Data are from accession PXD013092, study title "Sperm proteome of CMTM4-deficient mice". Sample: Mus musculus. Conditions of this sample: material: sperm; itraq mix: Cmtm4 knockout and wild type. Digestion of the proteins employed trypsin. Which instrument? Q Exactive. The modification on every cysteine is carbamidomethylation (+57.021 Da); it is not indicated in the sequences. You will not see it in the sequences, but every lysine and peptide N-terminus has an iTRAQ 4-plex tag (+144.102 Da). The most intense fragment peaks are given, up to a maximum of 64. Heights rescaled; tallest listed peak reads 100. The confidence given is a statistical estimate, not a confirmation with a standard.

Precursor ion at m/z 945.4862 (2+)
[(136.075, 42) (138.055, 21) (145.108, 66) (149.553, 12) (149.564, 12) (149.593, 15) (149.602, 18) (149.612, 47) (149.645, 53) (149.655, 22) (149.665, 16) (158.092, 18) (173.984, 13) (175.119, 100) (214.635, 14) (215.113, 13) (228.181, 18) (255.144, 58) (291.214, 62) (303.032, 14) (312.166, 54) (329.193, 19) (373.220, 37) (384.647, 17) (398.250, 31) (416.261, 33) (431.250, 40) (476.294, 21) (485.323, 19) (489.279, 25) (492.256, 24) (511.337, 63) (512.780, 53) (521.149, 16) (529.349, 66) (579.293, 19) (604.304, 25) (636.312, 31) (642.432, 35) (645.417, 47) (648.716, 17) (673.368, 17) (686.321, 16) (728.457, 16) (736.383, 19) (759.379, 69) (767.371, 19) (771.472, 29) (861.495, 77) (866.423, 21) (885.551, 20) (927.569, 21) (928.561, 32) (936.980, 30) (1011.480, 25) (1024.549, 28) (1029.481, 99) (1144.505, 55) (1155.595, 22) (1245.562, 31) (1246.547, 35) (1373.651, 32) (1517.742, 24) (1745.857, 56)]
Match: IDKTDYMVGSYGPR
Posterior probability: 0.99
Chemical formula: C78[13C]6H132N20[15N]2O25S
Calculated monoisotopic mass: 1888.9597 Da
Intensity explained: 50%
Cleavages seen: 11 of 13
Protein match: Rho GDP-dissociation inhibitor 1 (Arhgdia, Q99PT1)
Observed mass: 1888.958 Da
Order not fixed by the main ion series: I1-D2, G12-P13
Peak annotations: 175.119 is y1, 1029.481 is y9, 861.495 is b5, 759.379 is y12++, 145.108 is intact tag, 255.144 is y2-NH3, 1144.505 is y10, 312.166 is y3-NH3, 645.417 is b3, 136.075 is Y immonium, 373.220 is b2, 1245.562 is y11, 636.312 is y6, 936.980 is p-NH3++, 1024.549 is b6, 489.279 is internal DKT, 1011.480 is y9-H2O, 604.304 is internal DKTD, 1517.742 is y12, 492.256 is y4, 1155.595 is b7, 866.423 is y8, 579.293 is y5, 329.193 is y3, 158.092 is y1-NH3, 728.457 is b4-H2O